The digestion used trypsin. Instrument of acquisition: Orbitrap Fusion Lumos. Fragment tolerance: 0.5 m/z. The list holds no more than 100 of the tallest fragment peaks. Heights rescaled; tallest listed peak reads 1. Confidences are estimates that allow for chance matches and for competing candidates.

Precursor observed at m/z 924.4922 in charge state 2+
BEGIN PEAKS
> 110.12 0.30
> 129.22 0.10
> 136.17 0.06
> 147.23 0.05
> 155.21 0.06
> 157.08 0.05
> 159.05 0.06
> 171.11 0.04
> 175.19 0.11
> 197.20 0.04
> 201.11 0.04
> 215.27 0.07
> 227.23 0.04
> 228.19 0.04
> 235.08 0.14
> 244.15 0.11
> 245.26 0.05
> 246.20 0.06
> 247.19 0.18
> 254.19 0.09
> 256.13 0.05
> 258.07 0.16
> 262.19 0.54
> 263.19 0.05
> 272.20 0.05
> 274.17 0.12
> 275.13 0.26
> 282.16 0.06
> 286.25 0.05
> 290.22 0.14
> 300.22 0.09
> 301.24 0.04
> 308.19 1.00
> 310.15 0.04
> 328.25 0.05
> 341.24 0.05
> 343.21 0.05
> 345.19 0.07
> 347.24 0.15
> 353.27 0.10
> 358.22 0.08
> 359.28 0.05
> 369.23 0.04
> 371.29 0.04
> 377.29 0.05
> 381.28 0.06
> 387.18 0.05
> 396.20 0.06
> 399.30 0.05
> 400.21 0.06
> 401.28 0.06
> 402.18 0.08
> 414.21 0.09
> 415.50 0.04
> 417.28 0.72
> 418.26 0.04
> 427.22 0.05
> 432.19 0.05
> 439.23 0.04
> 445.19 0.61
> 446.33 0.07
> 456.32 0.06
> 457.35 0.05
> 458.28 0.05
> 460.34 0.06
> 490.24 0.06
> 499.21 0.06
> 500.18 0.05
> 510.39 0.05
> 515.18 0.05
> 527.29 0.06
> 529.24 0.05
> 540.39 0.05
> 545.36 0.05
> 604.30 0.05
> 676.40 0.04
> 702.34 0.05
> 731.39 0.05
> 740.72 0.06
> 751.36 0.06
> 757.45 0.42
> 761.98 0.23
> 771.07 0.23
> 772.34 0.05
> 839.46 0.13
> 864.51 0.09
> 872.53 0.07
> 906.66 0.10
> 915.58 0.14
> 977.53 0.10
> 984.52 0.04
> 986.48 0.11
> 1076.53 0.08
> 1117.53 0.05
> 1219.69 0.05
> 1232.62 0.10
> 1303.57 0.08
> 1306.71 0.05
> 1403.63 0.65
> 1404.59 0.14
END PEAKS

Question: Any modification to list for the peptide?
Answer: None to report.

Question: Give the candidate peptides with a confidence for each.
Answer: AVHHPTEVILFNIDSR, 0.99

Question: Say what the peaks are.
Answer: 175.19 -> y1 +R; 262.19 -> y2 +S; 377.29 -> y3 +D; 490.24 -> y4 +I; 604.30 -> y5 +N; 751.36 -> y6 +F; 864.51 -> y7 +L; 977.53 -> y8 +I; 1076.53 -> y9 +V; 1306.71 -> y11 +TE; 1403.63 -> y12 +P; 702.34 -> y12++; 771.07 -> y13++ +H; 839.46 -> y14++ +H; 171.11 -> b2 +AV; 308.19 -> b3 +H; 445.19 -> b4 +H; 772.34 -> b7 +PTE; 984.52 -> b9 +VI; 157.08 -> y1-H2O; 244.15 -> y2-H2O; 761.98 -> y13-H2O++; 290.22 -> b3-H2O; 427.22 -> b4-H2O; 417.28 -> a4; 915.58 -> precursor-H2O++; 110.12 -> imm(H); 446.33 -> b4 13C; 1404.59 -> y12 13C

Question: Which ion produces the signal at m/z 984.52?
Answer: m/z 984.52 is labelled b9, which refers to the first 9 residues (AVHHPTEVI), charge 1+.

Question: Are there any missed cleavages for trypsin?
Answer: It has none.

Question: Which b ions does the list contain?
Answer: b2, b3, b4, b7 and b9.

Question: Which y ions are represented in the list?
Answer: y1, y2, y3, y4, y5, y6, y7, y8, y9, y11, y12, y13 and y14.